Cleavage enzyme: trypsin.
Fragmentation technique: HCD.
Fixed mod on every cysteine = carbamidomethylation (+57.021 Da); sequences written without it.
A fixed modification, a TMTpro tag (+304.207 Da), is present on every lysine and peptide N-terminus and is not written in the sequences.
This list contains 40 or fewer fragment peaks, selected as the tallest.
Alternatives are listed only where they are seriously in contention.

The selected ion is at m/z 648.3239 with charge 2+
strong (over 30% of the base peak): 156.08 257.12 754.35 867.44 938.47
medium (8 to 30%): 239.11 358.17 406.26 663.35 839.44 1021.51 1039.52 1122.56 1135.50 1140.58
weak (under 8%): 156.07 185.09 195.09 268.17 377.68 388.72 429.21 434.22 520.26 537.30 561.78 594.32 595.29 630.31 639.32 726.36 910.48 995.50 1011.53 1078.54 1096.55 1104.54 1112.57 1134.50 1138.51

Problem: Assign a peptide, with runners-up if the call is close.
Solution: TMGCLATTH
Estimated confidence: 0.99

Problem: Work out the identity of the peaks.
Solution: y1 at 156.08, b6 at 938.47, b4 at 754.35, y2 at 257.12, b5 at 867.44, b7 at 1039.52, b8-H2O at 1122.56, y3 at 358.17, b8 at 1140.58, y2-H2O at 239.11, b7-H2O at 1021.51, b1 at 406.26, a5 at 839.44, parent-H2O++ at 639.32, b3 at 594.32, a4 at 726.36, b2 at 537.30, y4 at 429.21, a7 at 1011.53, a6 at 910.48, a8 at 1112.57

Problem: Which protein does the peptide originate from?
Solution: 4-aminobutyrate aminotransferase, mitochondrial (Abat, P61922), residues 221 to 229.